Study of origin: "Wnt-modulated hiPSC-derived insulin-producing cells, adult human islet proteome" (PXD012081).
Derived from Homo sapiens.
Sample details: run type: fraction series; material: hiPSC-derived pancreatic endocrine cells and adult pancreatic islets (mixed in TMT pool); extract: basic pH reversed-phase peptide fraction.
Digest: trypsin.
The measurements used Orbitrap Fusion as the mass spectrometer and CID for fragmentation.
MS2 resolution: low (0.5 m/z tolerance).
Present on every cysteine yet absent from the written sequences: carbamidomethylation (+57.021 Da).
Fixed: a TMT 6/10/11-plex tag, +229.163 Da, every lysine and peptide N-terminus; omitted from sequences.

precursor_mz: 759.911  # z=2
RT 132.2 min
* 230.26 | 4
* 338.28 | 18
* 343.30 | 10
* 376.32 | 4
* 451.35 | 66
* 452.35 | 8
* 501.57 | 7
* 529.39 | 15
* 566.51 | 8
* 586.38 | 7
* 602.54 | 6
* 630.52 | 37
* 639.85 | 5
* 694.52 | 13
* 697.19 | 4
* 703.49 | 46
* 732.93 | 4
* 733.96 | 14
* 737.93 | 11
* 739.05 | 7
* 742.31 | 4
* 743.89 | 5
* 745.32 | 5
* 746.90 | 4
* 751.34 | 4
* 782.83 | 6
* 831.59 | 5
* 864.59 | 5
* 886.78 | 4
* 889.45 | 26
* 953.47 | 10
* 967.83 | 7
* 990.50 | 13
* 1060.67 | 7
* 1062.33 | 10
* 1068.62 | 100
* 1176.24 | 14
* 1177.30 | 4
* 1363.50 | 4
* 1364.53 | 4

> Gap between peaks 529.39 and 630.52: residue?
It works out to 101.13, which fits threonine (T) (residue mass 101.05).

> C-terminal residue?
Leucine or isoleucine, L/I.

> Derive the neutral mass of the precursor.
First m/z − 1.00728, then × 2: 1517.807 Da.

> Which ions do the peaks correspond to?
1068.62: b7, 451.35: y3, 630.52: b3, 889.45: y7, 529.39: b2, 694.52: b9²⁺, 990.50: y8, 953.47: b6, 343.30: b1, 452.35: y3 M+1, 566.51: y4, 602.54: a3

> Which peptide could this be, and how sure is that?
  LWTPPEDYRL: 0.99

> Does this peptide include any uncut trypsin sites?
Number missed: 1, directly after R9.